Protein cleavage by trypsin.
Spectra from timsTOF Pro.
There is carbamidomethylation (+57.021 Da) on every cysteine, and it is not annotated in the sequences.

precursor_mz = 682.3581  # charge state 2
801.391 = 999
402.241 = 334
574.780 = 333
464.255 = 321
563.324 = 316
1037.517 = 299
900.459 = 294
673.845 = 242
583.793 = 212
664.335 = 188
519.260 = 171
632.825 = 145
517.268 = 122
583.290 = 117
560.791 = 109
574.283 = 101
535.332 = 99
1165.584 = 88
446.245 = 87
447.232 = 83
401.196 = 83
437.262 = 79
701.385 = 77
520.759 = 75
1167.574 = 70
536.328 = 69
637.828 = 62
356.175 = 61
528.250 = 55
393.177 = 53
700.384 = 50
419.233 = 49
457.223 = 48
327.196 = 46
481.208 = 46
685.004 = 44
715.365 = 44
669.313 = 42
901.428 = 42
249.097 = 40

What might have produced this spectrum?
VVQHVHFDGLGR
P(correct): 99%

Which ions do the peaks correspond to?
327.20: b3; 401.20: y7++; 402.24: y4; 446.25: b4-H2O; 447.23: b4-NH3; 464.26: b4; 517.27: y5; 519.26: y9++; 535.33: a5; 563.32: b5; 574.28: y10-H2O++; 574.78: y10-NH3++; 583.29: y10++; 632.83: y11++; 664.34: y6; 673.85: prec-NH3++; 700.38: b6; 801.39: y7; 900.46: y8; 1037.52: y9; 1165.58: y10

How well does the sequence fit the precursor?
The expected m/z is 682.3651, making the error -10.3 ppm.

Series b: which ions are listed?
b3, b4, b5 and b6.